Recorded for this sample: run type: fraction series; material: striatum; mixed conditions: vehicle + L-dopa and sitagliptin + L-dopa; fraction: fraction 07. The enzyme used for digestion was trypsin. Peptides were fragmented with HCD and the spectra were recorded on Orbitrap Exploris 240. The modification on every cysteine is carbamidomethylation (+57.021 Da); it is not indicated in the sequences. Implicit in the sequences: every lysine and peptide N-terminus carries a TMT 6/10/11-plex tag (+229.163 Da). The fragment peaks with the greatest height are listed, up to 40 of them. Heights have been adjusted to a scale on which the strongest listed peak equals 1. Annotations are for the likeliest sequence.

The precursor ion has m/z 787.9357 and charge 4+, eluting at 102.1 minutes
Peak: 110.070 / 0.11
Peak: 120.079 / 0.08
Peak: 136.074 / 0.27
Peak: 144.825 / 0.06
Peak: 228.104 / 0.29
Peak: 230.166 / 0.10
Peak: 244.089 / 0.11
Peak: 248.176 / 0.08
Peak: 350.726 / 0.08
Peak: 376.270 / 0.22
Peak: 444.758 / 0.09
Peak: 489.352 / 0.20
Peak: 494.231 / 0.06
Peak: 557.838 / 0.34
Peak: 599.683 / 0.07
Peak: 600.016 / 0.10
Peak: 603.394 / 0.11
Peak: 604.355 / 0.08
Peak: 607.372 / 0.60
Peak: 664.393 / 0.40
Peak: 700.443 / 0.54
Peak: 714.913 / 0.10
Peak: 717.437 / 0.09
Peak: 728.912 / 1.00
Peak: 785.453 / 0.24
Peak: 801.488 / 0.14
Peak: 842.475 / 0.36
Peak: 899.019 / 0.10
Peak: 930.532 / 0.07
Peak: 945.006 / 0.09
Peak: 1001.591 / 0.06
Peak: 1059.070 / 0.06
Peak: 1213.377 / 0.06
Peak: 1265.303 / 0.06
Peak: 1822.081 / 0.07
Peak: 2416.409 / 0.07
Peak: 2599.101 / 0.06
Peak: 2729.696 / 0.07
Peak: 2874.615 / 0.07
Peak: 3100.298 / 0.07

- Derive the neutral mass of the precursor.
  3147.714 Da. Working: subtract the proton mass 1.00728 from the m/z, then multiply by 4.

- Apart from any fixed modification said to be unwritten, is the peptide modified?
  No modifications to list.

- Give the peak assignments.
  Y immonium = 136.074, tag ion = 230.166, internal-NE = 244.089, y4++ = 350.726, y1 = 376.270, b4++ = 444.758, y2 = 489.352, b6++ = 557.838, y3 = 603.394, b7++ = 607.372, b8++ = 664.393, y4 = 700.443, b9++ = 728.912, b10++ = 785.453, y5 = 801.488, b11++ = 842.475, b12++ = 899.019, y6 = 930.532, b5 = 1001.591

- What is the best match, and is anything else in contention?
  1) DKADLLVNEINLYASTETPNLK (confidence 99%)

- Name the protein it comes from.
  CBY1-interacting BAR domain-containing protein 1 (Cibar1, Q8BP22), residues 46 to 67.

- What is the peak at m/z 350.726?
  The m/z 350.726 peak is y4++, meaning the last 4 residues (PNLK), charge 2+.

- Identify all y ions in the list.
  y1, y2, y3, y4, y5 and y6.

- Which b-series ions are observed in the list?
  b4, b5, b6, b7, b8, b9, b10, b11 and b12.